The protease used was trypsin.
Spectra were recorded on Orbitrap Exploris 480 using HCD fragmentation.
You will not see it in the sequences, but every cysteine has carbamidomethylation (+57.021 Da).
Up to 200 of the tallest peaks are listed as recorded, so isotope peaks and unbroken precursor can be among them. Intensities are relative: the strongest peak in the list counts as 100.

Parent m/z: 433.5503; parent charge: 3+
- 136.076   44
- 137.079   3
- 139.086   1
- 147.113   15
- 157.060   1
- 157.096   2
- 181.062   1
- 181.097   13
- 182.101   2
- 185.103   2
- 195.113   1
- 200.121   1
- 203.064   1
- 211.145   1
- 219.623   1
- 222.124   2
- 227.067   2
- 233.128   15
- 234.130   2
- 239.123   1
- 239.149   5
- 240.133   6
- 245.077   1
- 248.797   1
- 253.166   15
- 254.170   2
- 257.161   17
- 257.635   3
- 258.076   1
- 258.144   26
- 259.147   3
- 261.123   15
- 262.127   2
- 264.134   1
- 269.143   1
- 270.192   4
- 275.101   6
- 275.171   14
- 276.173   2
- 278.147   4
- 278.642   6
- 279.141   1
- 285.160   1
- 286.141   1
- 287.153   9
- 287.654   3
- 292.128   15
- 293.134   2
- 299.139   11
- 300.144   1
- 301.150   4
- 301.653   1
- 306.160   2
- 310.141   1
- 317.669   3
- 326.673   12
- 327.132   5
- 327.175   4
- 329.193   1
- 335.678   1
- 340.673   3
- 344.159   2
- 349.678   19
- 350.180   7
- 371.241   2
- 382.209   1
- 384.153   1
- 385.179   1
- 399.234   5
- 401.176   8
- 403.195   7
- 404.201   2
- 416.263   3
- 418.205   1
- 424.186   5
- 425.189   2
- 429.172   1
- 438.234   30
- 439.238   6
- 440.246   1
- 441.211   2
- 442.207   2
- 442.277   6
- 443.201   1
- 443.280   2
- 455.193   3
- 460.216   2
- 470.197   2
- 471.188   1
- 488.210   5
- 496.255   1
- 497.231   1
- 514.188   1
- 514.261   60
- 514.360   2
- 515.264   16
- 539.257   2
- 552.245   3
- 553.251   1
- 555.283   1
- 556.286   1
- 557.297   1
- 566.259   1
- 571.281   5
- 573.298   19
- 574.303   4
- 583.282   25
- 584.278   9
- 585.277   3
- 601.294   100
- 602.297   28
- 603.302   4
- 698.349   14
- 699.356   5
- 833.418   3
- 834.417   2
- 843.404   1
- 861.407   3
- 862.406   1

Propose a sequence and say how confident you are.
LREDSPYYQK (confidence 99%)

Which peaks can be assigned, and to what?
136.076 is immonium Y, 137.079 is immonium Y iso1, 147.113 is y1, 200.121 is b3^2+, 203.064 is int(DS), 219.623 is y3^2+, 227.067 is int(ED-H2O), 233.128 is int(PY-CO), 234.130 is int(PY-CO) iso1, 245.077 is int(ED), 253.166 is b2-NH3, 254.170 is b2-NH3 iso1, 257.161 is y2-H2O, 257.635 is b4^2+, 258.144 is y2-NH3, 259.147 is y2-NH3 iso1, 261.123 is int(PY), 262.127 is int(PY) iso1, 264.134 is int(YQ-CO), 270.192 is b2, 275.171 is y2, 276.173 is y2 iso1, 292.128 is int(YQ), 293.134 is int(YQ) iso1, 299.139 is int(YY-CO), 300.144 is int(YY-CO) iso1, 301.150 is b5^2+, 301.653 is b5^2+ iso1, 327.132 is int(YY), 340.673 is b6-H2O^2+, 349.678 is b6^2+, 350.180 is b6^2+ iso1, 371.241 is a3, 382.209 is b3-NH3, 399.234 is b3, 401.176 is int(RED), 424.186 is int(PYY), 425.189 is int(PYY) iso1, 438.234 is y3, 439.238 is y3 iso1, 455.193 is int(YYQ), 488.210 is int(REDS), 496.255 is b4-H2O, 497.231 is b4-NH3, 514.261 is b4, 515.264 is b4 iso1, 552.245 is int(PYYQ), 553.251 is int(PYYQ) iso1, 573.298 is a5, 574.303 is a5 iso1, 583.282 is b5-H2O, 601.294 is b5, 602.297 is b5 iso1, 603.302 is b5 iso2, 698.349 is b6, 699.356 is b6 iso1, 833.418 is a7, 834.417 is a7 iso1, 843.404 is b7-H2O, 861.407 is b7, 862.406 is b7 iso1

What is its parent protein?
Cytokinin riboside 5'-monophosphate phosphoribohydrolase (Rmet_2625, Q1LK24), residues 54 to 63.